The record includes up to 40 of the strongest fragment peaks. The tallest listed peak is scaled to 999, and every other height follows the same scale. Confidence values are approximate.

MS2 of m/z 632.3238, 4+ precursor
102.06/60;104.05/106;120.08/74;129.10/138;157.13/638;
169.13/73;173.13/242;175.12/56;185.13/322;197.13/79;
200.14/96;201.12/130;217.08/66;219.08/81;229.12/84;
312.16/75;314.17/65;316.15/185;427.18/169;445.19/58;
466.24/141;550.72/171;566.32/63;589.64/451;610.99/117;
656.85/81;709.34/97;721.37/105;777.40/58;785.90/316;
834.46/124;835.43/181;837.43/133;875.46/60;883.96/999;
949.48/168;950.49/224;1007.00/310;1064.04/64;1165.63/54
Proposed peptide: ALESIDMPVEEFSKIKQDFGSR
Probability correct: 99%
Alternatives: none close
Calculated monoisotopic mass: 2525.2472 Da
Mass error: +7.5 ppm
Intensity explained: 83%
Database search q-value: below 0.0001
Protein's organism: Methanococcus maripaludis
Order not shown by the fragments: A1-L2, S4-I5, S13-K14, Q17-D18, F19-S21
What each peak is:
102.06 → imm E
104.05 → imm M
120.08 → imm F
157.13 → a2
169.13 → int PV-CO
173.13 → int SI-CO
175.12 → y1
185.13 → b2
197.13 → int PV
201.12 → int SI
217.08 → int ES
229.12 → int ID
314.17 → b3
316.15 → int SID
445.19 → int ESID
466.24 → y4
589.64 → y15^3+
656.85 → y11^2+
709.34 → y6
721.37 → y12^2+
785.90 → y13^2+
835.43 → y14^2+
837.43 → y7
875.46 → y15-NH3^2+
883.96 → y15^2+
949.48 → y16^2+
950.49 → y8
1007.00 → y17^2+
1165.63 → y10

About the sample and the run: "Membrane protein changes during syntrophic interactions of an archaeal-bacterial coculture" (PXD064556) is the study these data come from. Species listed for the study: Nitratidesulfovibrio vulgaris str. Hildenborough and Methanococcus maripaludis S2. Experimental condition: treatment: monoculture; material: whole cells; medium: CCMA medium, anaerobic, 37 °C; time: stationary phase. Digestion: trypsin. Acquired on Orbitrap Exploris 480 with HCD.